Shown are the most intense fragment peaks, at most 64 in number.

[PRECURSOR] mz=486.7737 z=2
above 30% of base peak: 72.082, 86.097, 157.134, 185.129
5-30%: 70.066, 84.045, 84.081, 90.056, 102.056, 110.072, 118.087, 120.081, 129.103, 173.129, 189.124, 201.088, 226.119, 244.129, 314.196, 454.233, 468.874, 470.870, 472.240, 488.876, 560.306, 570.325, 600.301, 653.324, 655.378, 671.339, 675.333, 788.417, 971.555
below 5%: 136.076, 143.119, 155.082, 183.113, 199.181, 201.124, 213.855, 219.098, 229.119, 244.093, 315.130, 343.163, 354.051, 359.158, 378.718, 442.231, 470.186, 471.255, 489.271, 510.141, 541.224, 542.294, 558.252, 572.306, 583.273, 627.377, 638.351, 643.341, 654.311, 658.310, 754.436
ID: ALLDKDQAV (secure)
Modifications: none
Formula: C42H73N11O15
Calculated monoisotopic mass: 971.5288 Da
Intensity explained: 59%
Protein match: DNA-dependent protein kinase catalytic subunit (PRKDC, P78527)
Residues: 3504-3512
Measured neutral mass: 971.533 Da
Order taken from the database: A1-L2, K5-Q7
Peak labels:
imm(V) 72.082
imm(Q-NH3) 84.045
imm(K-NH3) 84.081
imm(L/I) 86.097
y1 118.087
a2 157.134
b2 185.129
y2 189.124
int(LD-CO) 201.124
int(LD) 229.119
int(DQ) 244.093
int(DK) 244.129
int(DQA) 315.130
int(DKD) 359.158
int(LDKD) 472.240
y5-H2O 542.294
y5 560.306
b6-H2O 638.351
y6-NH3 658.310
y6 675.333
y7 788.417

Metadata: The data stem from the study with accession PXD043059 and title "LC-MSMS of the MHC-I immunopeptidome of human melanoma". Species of origin: Homo sapiens. Sample conditions: extract: MHC class I immunoprecipitated peptides. These peptides were analyzed without prior protease digestion. Tandem mass spectra were obtained on orbitrap.